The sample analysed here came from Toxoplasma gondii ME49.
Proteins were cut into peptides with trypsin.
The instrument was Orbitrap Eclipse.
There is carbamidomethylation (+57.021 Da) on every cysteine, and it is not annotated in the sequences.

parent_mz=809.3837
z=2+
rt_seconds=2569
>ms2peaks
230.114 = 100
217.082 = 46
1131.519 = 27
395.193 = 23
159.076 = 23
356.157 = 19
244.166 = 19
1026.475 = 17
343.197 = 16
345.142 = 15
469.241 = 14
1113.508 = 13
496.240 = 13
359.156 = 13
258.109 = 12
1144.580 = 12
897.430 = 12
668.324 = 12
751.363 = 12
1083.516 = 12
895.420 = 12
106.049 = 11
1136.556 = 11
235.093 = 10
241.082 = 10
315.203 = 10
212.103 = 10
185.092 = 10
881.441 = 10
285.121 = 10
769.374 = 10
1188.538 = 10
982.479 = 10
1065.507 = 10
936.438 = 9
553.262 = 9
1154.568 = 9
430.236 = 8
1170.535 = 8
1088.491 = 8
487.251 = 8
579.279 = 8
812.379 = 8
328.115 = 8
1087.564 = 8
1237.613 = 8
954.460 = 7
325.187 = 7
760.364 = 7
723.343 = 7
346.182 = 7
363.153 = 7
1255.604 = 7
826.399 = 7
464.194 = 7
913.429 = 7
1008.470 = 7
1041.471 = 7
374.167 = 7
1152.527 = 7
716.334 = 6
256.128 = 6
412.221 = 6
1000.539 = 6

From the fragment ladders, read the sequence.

The uncharged mass of the precursor at m/z 809.3837 (2+) is 1616.753 Da.

y series, C-terminal end first, starting from the mass of water plus a proton (19.018):
y1 106.049: +87.031 = S
y2 235.093: +129.044 = E
y3 363.153: +128.060 = Q
y4 464.194: +101.041 = T
y(n) 1131.519: +667.325 = unidentified residues
y(n) 1188.538: +57.019 = G
Last y -> MH+ (whole peptide): 429.22 = unidentified residues

b-ion series, N-terminus onward, starting at 1.007 (a proton):
b2 159.076: +158.069 = a gap that may be A + S, or G + T (this step gives no order)
b3 230.114: +71.038 = A
b4 343.197: +113.083 = L/I
b5 430.236: +87.039 = S
b6 487.251: +57.015 = G
b(n) 881.441: +394.190 = unidentified residues
b(n) 982.479: +101.038 = T
b(n) 1083.516: +101.037 = T
b(n) 1154.568: +71.052 = A
b(n) 1255.604: +101.036 = T
Going from the last b ion to the whole peptide (MH+ minus water): 344.15 = unidentified residues

Result: [158.069]ALSG[394.190]TTATQES, incomplete where a mass is shown. L stands for leucine or isoleucine, which have the same mass.

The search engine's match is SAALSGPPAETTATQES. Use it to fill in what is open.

158.069: SA, 158.069 by calculation
394.190: PPAE, 394.185 by calculation
Peptide mass: 1616.753 Da (calculated).

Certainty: 0.99
Peak annotations: 106.049 -> y1+ | 235.093 -> y2+ | 363.153 -> y3+ | 464.194 -> y4+ | 1131.519 -> y11+ | 1188.538 -> y12+ | 159.076 -> b2+ | 230.114 -> b3+ | 343.197 -> b4+ | 430.236 -> b5+ | 487.251 -> b6+ | 881.441 -> b10+ | 982.479 -> b11+ | 1083.516 -> b12+ | 1154.568 -> b13+ | 1255.604 -> b14+ | 217.082 -> y2-H2O+ | 345.142 -> y3-H2O+ | 1113.508 -> y11-H2O+ | 1170.535 -> y12-H2O+ | 212.103 -> b3-H2O+ | 325.187 -> b4-H2O+ | 412.221 -> b5-H2O+ | 469.241 -> b6-H2O+ | 1065.507 -> b12-H2O+ | 1136.556 -> b13-H2O+ | 1237.613 -> b14-H2O+ | 315.203 -> a4+ | 258.109 -> int(QE) | 359.156 -> int(TQE) | 395.193 -> int(PPAE) | 496.240 -> int(PPAET)